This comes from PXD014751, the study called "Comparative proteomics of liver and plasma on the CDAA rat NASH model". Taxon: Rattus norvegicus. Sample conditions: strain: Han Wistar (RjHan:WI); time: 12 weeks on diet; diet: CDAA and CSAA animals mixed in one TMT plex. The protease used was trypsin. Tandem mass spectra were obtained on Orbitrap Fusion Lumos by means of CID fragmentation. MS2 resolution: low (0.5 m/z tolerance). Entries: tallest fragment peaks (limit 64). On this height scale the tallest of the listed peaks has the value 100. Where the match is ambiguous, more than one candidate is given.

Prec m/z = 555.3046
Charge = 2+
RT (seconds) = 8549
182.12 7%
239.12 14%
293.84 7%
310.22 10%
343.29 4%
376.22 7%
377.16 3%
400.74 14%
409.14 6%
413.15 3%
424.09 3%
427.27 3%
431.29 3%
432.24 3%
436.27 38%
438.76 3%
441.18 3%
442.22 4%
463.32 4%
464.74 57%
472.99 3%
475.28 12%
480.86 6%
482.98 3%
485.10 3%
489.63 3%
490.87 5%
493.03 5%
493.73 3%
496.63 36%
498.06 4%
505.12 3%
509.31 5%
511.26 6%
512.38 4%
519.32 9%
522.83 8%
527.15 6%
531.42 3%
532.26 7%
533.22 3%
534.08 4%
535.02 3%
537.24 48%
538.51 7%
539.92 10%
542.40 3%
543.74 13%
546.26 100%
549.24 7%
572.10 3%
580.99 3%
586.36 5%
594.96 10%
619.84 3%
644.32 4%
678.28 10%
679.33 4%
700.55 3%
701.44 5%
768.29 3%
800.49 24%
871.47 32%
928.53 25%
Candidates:
  (+229.16)-TIQEVAGY, probability 98%
Modified residues: a TMT 6/10/11-plex tag on the N-terminus; Chemical formula: C47[13C]4H81N10[15N]O16; Theoretical neutral mass: 1108.5967 Da; Backbone bonds with an ion: 4 of 7; Precursor neutral mass: 1108.595 Da
Fragment assignments:
182.12  y1+ +Y
239.12  y2+ +G
310.22  y3+ +A
409.14  y4+ +V
701.44  b4+
800.49  b5+ +V
871.47  b6+ +A
928.53  b7+ +G
546.26  precursor-H2O++